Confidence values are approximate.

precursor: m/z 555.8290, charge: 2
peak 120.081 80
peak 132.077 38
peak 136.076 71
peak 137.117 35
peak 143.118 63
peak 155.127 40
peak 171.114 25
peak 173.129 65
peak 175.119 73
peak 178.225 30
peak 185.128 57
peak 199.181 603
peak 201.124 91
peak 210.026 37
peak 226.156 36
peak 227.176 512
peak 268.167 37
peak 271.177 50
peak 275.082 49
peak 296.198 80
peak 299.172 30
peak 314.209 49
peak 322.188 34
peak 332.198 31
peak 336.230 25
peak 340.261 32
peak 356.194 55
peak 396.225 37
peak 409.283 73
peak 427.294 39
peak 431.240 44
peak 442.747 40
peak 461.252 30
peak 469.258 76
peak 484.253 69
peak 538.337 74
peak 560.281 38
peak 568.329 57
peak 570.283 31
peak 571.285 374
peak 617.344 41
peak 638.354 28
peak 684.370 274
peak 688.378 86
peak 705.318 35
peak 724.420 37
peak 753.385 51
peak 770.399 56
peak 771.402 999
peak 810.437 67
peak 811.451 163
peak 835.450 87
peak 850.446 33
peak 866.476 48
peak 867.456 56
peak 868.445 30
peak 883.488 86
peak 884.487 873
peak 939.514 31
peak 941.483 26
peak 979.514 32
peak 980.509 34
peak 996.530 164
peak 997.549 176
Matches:
1. LLISLSQGNR[+10.0083] | 0.99
Elemental formula: C41[13C]6H85N11[15N]4O15; Calculated mass: 1109.6432 Da; Precursor mass error: +0.2 ppm; Bonds covered: 8 of 9; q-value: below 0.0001; Protein: Annexin A11 (ANXA11, P50995); Protein's organism: Homo sapiens
Annotation: 185.128 is y1, 299.172 is y2, 356.194 is y3, 484.253 is y4, 571.285 is y5, 684.370 is y6, 771.402 is y7, 884.487 is y8, 442.747 is y8^2+, 227.176 is b2, 340.261 is b3, 427.294 is b4, 753.385 is y7-H2O, 866.476 is y8-H2O, 867.456 is y8-NH3, 409.283 is b4-H2O, 199.181 is a2, 173.129 is internal-IS-CO, 201.124 is internal-IS, 296.198 is internal-LIS-H2O, 314.209 is internal-LIS

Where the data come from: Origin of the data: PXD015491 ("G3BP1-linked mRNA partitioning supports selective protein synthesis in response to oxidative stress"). Origin (species): Homo sapiens. Conditions of this sample: strain: PC-3; material: cells; extract: streptavidin pull-down of APEX-biotinylated proteins; silac mix: light empty-vector APEX control and heavy APEX-G3BP1. Protease: trypsin. Fragment spectra were generated by HCD and measured on Orbitrap Fusion Lumos.